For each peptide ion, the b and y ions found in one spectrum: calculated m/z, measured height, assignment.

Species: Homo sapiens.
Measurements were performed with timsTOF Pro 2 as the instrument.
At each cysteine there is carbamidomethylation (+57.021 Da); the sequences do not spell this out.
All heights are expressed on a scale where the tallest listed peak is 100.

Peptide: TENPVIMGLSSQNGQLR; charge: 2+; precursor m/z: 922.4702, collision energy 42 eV
541.262 100 b5
587.326 43 y5
654.346 54 b6
785.386 72 b7
842.408 49 b8
889.449 60 y8
1002.533 35 y9
1059.554 37 y10
1190.595 69 y11
1303.679 84 y12
1556.737 47 b15

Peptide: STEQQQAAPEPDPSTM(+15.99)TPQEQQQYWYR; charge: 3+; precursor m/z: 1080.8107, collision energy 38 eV
318.130 87 b3
338.182 84 y2
446.188 45 b4
524.262 58 y3
574.247 30 b5
687.325 60 y4
702.305 38 b6
713.331 59 y10^2
763.855 46 y11^2
773.342 79 b7
815.383 41 y5
837.372 44 y12^2
844.380 100 b8
887.896 62 y13^2
941.432 29 b9
943.442 49 y6
979.939 18 y15^2
1070.475 24 b10
1085.979 47 y17^2
1150.500 48 y18^2
1199.026 77 y19^2
1200.543 48 y8
1234.545 60 y20^2
1398.122 42 y23^2
1425.655 39 y10

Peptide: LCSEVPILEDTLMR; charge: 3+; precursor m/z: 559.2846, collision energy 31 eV
490.197 91 b4
544.294 100 y9^2
589.265 87 b5
635.318 62 y5
686.318 76 b6
799.402 83 b7
877.445 18 y7
990.529 81 y8

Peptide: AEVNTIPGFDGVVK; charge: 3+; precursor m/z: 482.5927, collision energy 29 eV
402.271 58 y4
409.724 100 y8^2
515.246 43 b5
664.366 49 y6
721.388 54 y7
818.441 29 y8

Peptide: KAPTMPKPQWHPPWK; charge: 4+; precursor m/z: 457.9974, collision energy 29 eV
430.245 54 y3
489.751 61 y7^2
527.298 100 y4
529.280 52 b5
538.277 80 y8^2
650.851 79 y10^2
651.842 70 b11^2
700.369 25 b12^2
978.494 64 y7
1075.547 34 y8
1203.642 22 y9
1300.695 12 y10

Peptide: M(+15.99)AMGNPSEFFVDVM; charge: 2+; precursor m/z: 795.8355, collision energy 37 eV
364.154 94 y3
521.185 69 b5
610.291 80 y5
757.359 45 y6
834.312 45 b8
981.380 100 b9
1342.544 20 b12
1443.628 23 y13

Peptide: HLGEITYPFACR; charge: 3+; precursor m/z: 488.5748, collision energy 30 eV
308.172 30 b3
325.658 27 y5^2
335.150 19 y2
406.187 41 y3
437.214 20 b4
550.298 35 b5
553.255 30 y4
650.308 100 y5
651.346 14 b6
813.371 18 y6
814.409 25 b7

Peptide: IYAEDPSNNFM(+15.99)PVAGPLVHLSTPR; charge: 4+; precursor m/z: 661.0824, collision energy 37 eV
272.172 36 y2
277.155 39 b2
348.192 31 b3
355.701 100 y6^2
460.251 51 y4
461.777 49 y8^2
477.234 27 b4
510.303 33 y9^2
538.814 51 y10^2
573.336 60 y5
574.333 52 y11^2
592.261 38 b5
623.867 53 y12^2
672.393 57 y13^2
710.394 39 y6
745.911 35 y14^2
776.346 19 b7
809.463 33 y7
819.445 29 y15^2
876.467 23 y16^2
890.389 25 b8
922.547 17 y8
1004.432 48 b9
1019.600 26 y9
1076.621 29 y10
1147.658 18 y11
1151.500 17 b10